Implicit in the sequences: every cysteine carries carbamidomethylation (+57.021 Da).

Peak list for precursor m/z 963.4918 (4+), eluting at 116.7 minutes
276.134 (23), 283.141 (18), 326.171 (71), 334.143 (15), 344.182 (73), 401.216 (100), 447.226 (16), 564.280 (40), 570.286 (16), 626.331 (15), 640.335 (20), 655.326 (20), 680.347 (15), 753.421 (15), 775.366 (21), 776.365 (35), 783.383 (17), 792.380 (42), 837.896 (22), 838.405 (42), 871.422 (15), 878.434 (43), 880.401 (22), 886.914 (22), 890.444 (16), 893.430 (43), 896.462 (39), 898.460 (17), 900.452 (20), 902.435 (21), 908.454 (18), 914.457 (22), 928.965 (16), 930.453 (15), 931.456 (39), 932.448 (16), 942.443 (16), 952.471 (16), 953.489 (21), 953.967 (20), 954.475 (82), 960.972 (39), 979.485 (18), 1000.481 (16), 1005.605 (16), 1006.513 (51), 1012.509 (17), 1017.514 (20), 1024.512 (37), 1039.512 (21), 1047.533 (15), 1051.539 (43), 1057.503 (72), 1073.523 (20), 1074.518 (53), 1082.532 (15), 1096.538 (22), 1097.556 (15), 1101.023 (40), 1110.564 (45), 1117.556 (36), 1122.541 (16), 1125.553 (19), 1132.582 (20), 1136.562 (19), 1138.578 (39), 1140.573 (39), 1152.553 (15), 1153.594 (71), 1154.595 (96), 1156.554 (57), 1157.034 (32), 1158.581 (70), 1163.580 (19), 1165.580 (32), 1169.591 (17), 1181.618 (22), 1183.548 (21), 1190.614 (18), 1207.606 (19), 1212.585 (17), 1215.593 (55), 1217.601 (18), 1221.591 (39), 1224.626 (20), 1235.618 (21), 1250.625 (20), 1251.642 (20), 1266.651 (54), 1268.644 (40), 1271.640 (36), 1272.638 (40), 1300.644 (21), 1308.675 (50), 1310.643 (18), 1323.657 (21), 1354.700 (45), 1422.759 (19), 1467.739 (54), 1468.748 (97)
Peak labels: 932.448 [y15(2+)], 960.972 [y16(2+) +G], 1017.514 [y17(2+) +I], 1074.518 [y18(2+) +N], 1158.581 [y20(2+) +PA], 1215.593 [y21(2+) +N], 1300.644 [y23(2+) +GI], 276.134 [b2 +FQ], 655.326 [b5 +EHL], 783.383 [b6 +Q], 896.462 [b7 +L], 1024.512 [b8 +Q], 1138.578 [b9 +N], 1251.642 [b10 +L], 626.331 [b10(2+)], 1308.675 [b11 +G], 1097.556 [b29(3+)], 1250.625 [y10-CH4SO], 928.965 [y16-CH4SO(2+)], 1101.023 [y19-H2O(2+)], 1268.644 [y23-CH4SO(2+)], 1006.513 [b8-H2O], 900.452 [b16-H2O(2+)], 1153.594 [b21-NH3(2+)], 283.141 [int. NPA]
Matches:
1. FQEHLQLQNLGINPANIGFSTLTM[+15.9949]ESDKFICIR, probability 90%
Modified residues: oxidation on M24
Calculated mass: 3849.9182 Da
Mass error: +5.2 ppm
Share of listed intensity explained: 26%
Organism: Homo sapiens
Observed mass: 3849.938 Da
Residues the ladder does not order: F1-Q2, E3-L5, P14-A15, F19-F29, I30-R33

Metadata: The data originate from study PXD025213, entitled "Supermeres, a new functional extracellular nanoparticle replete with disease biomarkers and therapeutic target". The sample was sourced from Homo sapiens. The protein sample was treated with trypsin for digestion. MS2 spectra: HCD, acquired on Q Exactive Plus.